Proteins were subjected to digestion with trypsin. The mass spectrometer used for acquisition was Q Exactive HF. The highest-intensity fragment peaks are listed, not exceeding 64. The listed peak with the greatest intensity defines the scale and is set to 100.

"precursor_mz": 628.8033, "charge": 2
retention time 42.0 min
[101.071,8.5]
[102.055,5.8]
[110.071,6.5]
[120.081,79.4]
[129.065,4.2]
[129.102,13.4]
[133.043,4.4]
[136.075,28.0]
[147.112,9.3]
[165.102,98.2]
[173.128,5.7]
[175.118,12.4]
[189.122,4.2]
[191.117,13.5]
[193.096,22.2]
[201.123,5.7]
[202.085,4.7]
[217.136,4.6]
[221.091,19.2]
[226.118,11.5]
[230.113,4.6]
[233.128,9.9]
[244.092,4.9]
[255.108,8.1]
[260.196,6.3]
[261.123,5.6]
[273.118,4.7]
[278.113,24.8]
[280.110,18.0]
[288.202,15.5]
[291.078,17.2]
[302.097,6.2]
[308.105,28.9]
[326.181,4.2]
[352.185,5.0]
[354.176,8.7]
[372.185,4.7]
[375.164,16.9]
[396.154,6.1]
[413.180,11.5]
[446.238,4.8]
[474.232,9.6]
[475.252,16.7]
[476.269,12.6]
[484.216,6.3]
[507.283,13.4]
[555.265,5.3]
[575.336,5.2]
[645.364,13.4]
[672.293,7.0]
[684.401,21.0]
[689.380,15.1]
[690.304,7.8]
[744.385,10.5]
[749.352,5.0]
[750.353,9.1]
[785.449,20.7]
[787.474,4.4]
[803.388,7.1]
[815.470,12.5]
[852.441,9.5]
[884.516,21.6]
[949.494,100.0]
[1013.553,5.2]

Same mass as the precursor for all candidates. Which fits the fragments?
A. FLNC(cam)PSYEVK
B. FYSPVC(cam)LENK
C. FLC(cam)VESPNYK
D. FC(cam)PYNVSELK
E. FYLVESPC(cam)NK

Answer: D

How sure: firm, 99%
Peak annotations:
| m/z | ion |
|---|---|
| 949.494 | y8 |
| 120.081 | imm F |
| 308.105 | b2 |
| 136.075 | imm Y |
| 280.110 | a2 |
| 375.164 | PYN internal |
| 475.252 | y8(2+) |
| 689.380 | y6 |
| 129.102 | y1-H2O |
| 476.269 | y4 |
| 474.232 | PYNV internal |
| 852.441 | y7 |
| 147.112 | y1 |
| 690.304 | PYNVSE internal |
| 260.196 | y2 |
| 102.055 | imm E |
| 555.265 | y9(2+) |
| 575.336 | y5 |
| 133.043 | imm C(cam) |